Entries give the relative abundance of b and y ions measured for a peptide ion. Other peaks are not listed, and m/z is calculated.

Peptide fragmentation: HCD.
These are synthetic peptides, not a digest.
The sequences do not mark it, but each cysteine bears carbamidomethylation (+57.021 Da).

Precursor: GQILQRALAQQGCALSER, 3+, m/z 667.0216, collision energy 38
175.119 [559] (y1); 186.087 [999] (b2)
299.171 [240] (b3); 304.162 [80] (y2)
384.230 [140] (b7++); 391.194 [300] (y3)
412.255 [60] (b4); 504.278 [270] (y4)
575.315 [300] (y5); 696.415 [80] (b6)
730.375 [110] (y13++); 735.345 [190] (y6)
767.452 [130] (b7); 792.367 [689] (y7)
794.405 [180] (y14++); 850.947 [579] (y15++)
880.536 [110] (b8); 907.489 [470] (y16++)
920.425 [360] (y8); 951.573 [160] (b9)
1048.484 [180] (y9); 1119.521 [140] (y10)
1303.642 [60] (y12)

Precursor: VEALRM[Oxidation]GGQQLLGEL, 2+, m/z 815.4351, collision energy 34
132.102 [180] (y1); 229.118 [619] (b2)
261.145 [80] (y2); 300.155 [739] (b3)
318.166 [150] (y3); 413.239 [110] (b4)
415.713 [50] (b8++); 431.250 [90] (y4)
479.742 [310] (b9++); 543.772 [999] (b10++)
569.341 [200] (b5); 600.314 [320] (b11++)
716.376 [90] (b6); 773.397 [90] (b7)
830.419 [200] (b8); 958.477 [579] (b9)
1086.536 [579] (b10); 1199.620 [430] (b11)
1312.704 [110] (b12); 1369.726 [60] (b13)
1401.752 [50] (y13)

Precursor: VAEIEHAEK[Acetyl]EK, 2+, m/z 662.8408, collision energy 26
147.113 [150] (y1); 171.113 [390] (b2)
276.155 [100] (y2); 300.155 [679] (b3)
392.203 [130] (y6++); 413.239 [150] (b4)
446.261 [170] (y3); 456.725 [90] (y7++)
513.267 [390] (y8++); 525.267 [30] (b9++)
542.282 [100] (b5); 575.304 [200] (y4)
577.788 [829] (y9++); 589.788 [30] (b10++)
613.307 [999] (y10++); 646.341 [470] (y5)
679.341 [180] (b6); 750.378 [130] (b7)
783.400 [789] (y6); 879.421 [170] (b8)
912.442 [739] (y7); 1025.526 [310] (y8)
1049.526 [150] (b9); 1154.569 [240] (y9)
1178.569 [230] (b10); 1225.606 [50] (y10)

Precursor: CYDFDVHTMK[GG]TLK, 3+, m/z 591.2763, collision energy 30
147.113 [220] (y1); 260.197 [70] (y2)
324.101 [130] (b2); 361.245 [70] (y3)
439.128 [130] (b3); 486.768 [290] (y7++)
536.303 [340] (y8++); 593.816 [220] (y9++)
603.382 [70] (y4); 667.350 [350] (y10++)
701.224 [80] (b5); 724.864 [999] (y11++)
734.423 [170] (y5); 806.395 [340] (y12++)
835.471 [490] (y6); 972.530 [220] (y7)
1071.598 [20] (y8)

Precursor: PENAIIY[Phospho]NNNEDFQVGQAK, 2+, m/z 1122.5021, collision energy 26
218.150 [230] (y2); 227.103 [120] (b2)
341.146 [370] (b3); 403.230 [819] (y4)
412.183 [979] (b4); 502.298 [340] (y5)
525.267 [999] (b5); 630.357 [240] (y6)
638.351 [549] (b6); 777.425 [350] (y7)
881.380 [350] (b7); 892.452 [260] (y8)
995.423 [130] (b8); 1009.454 [40] (y17++)
1021.495 [140] (y9); 1109.466 [130] (b9)
1135.538 [200] (y10); 1249.581 [260] (y11)
1352.552 [80] (b11); 1363.624 [470] (y12)
1467.579 [160] (b12); 1606.653 [609] (y13)
1719.737 [450] (y14); 1832.821 [60] (y15)